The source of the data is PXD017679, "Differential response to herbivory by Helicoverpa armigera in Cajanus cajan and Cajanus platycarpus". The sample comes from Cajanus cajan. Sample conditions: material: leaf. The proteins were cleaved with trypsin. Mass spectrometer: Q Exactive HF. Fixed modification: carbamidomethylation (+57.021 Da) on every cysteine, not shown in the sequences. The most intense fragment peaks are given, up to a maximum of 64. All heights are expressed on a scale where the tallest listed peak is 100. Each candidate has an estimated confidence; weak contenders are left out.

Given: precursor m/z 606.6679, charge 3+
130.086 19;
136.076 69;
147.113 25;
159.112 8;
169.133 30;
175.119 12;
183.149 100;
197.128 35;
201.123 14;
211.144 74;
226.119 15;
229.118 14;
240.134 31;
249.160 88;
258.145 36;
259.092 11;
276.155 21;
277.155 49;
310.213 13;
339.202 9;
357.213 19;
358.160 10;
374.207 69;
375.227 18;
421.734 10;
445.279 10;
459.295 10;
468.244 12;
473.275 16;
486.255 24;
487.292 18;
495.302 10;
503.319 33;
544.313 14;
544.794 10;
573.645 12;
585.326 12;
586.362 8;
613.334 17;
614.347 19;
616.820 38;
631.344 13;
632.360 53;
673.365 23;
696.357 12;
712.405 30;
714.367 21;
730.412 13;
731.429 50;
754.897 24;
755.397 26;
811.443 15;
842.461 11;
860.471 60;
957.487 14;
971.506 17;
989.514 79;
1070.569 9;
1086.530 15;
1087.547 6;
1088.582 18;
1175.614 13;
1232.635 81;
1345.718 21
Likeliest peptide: VPLYIGSVEEVEKVEK
Match probability: 99%
PTMs: none; Chemical formula: C83H136N18O27; Calculated monoisotopic mass: 1816.9822 Da; Precursor error: -0.2 ppm; Intensity explained: 88%; Backbone bonds with an ion: 15 of 15; From protein: fructose-bisphosphatase (KK1_030942, A0A151RXX4); Protein positions: 391-406; Organism: Cajanus cajan; Stretches of unproven order: none
Peak annotations:
130.086  y(1)-NH3
136.076  Y immonium
147.113  y(1)
169.133  a(2)
183.149  int(PL-CO)
197.128  b(2)
201.123  int(VE-CO)
211.144  int(PL)
229.118  int(VE)
249.160  int(LY-CO)
258.145  y(2)-H2O
259.092  int(EE)
276.155  y(2)
277.155  int(LY)
310.213  b(3)
357.213  y(3)-H2O
358.160  int(VEE)
374.207  int(PLY)
375.227  y(3)
421.734  y(7)-H2O²⁺
445.279  a(4)
473.275  b(4)
486.255  y(8)-H2O²⁺
487.292  int(PLYI)
503.319  y(4)
544.313  int(PLYIG)
544.794  y(9)²⁺
573.645  y(15)³⁺
586.362  b(5)
614.347  y(5)-H2O
616.820  y(11)²⁺
631.344  int(PLYIGS)
632.360  y(5)
673.365  y(12)²⁺
712.405  b(7)-H2O
730.412  b(7)
731.429  y(6)
754.897  y(13)²⁺
755.397  y(13)²⁺ iso1
811.443  y(14)²⁺
842.461  y(7)-H2O
860.471  y(7)
971.506  y(8)-H2O
989.514  y(8)
1070.569  y(9)-H2O
1088.582  y(9)
1175.614  y(10)
1232.635  y(11)
1345.718  y(12)